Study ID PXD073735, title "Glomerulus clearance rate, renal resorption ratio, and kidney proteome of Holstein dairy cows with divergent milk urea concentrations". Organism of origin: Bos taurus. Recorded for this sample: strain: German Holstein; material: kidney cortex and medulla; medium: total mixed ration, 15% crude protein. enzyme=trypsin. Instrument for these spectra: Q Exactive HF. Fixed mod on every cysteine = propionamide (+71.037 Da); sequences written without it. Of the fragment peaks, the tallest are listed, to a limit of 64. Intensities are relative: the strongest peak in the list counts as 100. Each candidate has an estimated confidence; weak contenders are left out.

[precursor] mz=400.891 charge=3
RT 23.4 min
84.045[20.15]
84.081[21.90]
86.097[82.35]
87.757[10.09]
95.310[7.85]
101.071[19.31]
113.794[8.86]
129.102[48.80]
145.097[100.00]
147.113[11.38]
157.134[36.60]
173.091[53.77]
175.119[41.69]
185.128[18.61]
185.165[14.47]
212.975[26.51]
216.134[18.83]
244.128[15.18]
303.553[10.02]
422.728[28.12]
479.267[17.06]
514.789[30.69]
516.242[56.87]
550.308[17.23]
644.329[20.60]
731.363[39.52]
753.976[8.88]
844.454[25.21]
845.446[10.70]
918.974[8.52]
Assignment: TAAILSKPEDR
Confidence in the match: 99%
Could also be: none
Modified residues: none
Elemental formula: C51H89N15O18
Bond coverage: 8 of 10
Peptide ends: one end was not made by the enzyme
Order not fixed by the main ion series: P8-D10
Fragment annotation:
84.045[20.15] "Imm-E-H2O"
84.081[21.90] "Imm-K-NH3"
86.097[82.35] "Imm-L/I"
87.757[10.09] "unassigned"
95.310[7.85] "unassigned"
101.071[19.31] "unassigned"
113.794[8.86] "unassigned"
129.102[48.80] "unassigned"
145.097[100.00] "a2"
147.113[11.38] "unassigned"
157.134[36.60] "internal AI-CO"
173.091[53.77] "b2"
175.119[41.69] "y1"
185.128[18.61] "internal AI"
185.165[14.47] "unassigned"
212.975[26.51] "unassigned"
216.134[18.83] "a3"
244.128[15.18] "b3"
303.553[10.02] "unassigned"
422.728[28.12] "y7²⁺"
479.267[17.06] "y8²⁺"
514.789[30.69] "y9²⁺"
516.242[56.87] "y4"
550.308[17.23] "y10²⁺"
644.329[20.60] "y5"
731.363[39.52] "y6"
753.976[8.88] "unassigned"
844.454[25.21] "y7"
845.446[10.70] "unassigned"
918.974[8.52] "unassigned"